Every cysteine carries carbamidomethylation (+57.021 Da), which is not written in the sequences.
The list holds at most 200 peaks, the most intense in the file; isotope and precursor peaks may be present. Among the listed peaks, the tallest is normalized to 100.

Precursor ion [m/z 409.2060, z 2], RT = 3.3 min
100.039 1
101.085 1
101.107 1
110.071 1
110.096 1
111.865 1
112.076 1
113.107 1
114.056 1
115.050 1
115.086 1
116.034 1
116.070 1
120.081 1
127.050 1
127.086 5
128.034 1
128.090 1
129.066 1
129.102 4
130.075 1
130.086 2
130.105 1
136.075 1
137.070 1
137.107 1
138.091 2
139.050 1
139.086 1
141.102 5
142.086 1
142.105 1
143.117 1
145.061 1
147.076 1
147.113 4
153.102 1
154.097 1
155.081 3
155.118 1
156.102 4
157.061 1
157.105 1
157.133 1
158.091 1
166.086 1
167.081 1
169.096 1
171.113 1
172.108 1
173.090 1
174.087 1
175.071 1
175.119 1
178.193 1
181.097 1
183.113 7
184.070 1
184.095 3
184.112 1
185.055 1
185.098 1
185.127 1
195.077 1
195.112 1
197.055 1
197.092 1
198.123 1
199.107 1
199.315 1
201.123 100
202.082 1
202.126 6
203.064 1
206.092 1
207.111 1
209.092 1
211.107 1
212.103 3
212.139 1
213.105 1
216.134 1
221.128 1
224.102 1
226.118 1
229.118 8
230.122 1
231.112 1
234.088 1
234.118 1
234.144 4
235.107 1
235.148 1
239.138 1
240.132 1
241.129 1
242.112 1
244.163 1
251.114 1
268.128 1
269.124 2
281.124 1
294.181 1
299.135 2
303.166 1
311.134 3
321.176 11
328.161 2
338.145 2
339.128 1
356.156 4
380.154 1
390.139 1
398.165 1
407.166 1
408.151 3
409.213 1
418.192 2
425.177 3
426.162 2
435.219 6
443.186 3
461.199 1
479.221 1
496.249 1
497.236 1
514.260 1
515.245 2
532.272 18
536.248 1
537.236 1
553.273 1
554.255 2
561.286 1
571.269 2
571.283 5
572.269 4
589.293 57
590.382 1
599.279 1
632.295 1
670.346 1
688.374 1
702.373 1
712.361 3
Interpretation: DLGPNSSK (firm, 99%)
Modified residues: none | Elemental formula: C33H56N10O14 | Share of listed intensity explained: 78% | Bond coverage: 7 of 7 | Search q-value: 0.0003 | Residues whose order the peaks leave open: none
Marked peaks: y1 +K = 147.113; y2 +S = 234.144; y3 +S = 321.176; y4 +N = 435.219; y5 +P = 532.272; y6 +G = 589.293; y7 +L = 702.373; b2 +DL = 229.118; b5 +GPN = 497.236; y1-H2O = 129.102; y1-NH3 = 130.086; y2-H2O = 216.134; y3-H2O = 303.166; y4-NH3 = 418.192; y5-H2O = 514.260; y5-NH3 = 515.245; y6-H2O = 571.283; y6-NH3 = 572.269; b2-H2O = 211.107; b3-H2O = 268.128; b5-H2O = 479.221; a2 = 201.123; internal GP-CO = 127.086; internal LG-CO = 143.117; internal SS-CO = 147.076; internal GP = 155.081; internal SS-H2O = 157.061; internal LG = 171.113; internal NS-CO = 174.087; internal SS = 175.071; internal NS-H2O = 184.070; internal NS = 202.082; internal PN = 212.103; internal GPN = 269.124; internal PNS-H2O = 281.124; internal PNS = 299.135; internal GPNS = 356.156; imm(K) = 101.107; internal GP-CO M+1 = 128.090; y1-H2O M+1 = 130.105; a2 M+1 = 202.126; internal PN M+1 = 213.105; b2 M+1 = 230.122; y2 M+1 = 235.148

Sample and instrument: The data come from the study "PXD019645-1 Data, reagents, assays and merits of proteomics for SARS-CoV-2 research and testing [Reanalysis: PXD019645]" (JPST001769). The protease used was trypsin. Acquisition was done on Orbitrap Fusion Lumos.